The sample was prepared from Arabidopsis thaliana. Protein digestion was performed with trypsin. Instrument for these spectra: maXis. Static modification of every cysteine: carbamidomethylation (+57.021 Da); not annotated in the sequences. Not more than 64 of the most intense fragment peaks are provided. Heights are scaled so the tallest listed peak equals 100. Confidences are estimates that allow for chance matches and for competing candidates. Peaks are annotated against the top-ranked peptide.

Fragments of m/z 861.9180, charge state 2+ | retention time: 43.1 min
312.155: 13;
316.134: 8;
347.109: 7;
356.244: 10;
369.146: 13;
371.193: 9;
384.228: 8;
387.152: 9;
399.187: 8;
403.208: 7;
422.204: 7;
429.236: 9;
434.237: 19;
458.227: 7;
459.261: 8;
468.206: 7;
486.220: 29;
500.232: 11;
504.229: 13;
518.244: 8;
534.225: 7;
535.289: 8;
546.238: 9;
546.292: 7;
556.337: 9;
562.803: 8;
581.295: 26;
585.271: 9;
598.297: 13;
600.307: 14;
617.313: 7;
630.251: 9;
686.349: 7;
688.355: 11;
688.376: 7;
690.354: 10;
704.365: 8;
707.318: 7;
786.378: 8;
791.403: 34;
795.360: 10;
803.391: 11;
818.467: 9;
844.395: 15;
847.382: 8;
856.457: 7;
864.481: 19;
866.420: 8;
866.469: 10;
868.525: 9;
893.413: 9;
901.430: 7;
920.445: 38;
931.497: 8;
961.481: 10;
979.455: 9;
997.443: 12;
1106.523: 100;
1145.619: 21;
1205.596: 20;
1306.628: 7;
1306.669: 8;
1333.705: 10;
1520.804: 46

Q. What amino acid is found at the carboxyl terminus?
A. Lysine (K).

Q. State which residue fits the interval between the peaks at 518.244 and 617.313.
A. The match is valine (V): gap 99.069, residue mass 99.068.

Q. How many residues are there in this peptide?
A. It has 14 residues.

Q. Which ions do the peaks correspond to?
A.
434.237 y3 +WTK
690.354 y5 +QQ
791.403 y6 +T
920.445 y7 +E
1106.523 y8 +W
1205.596 y9 +V
1306.628 y10 +T
518.244 b5
617.313 b6 +V
803.391 b7 +W
312.155 b3-H2O
399.187 b4-H2O
500.232 b5-H2O

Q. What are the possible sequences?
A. ISESTVWETQQWTK [confident, 99%]

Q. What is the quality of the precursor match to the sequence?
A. -2.7 ppm, based on a calculated m/z of 861.9203.

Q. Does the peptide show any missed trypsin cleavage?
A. None were missed.

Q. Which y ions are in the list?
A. y3, y5, y6, y7, y8, y9 and y10.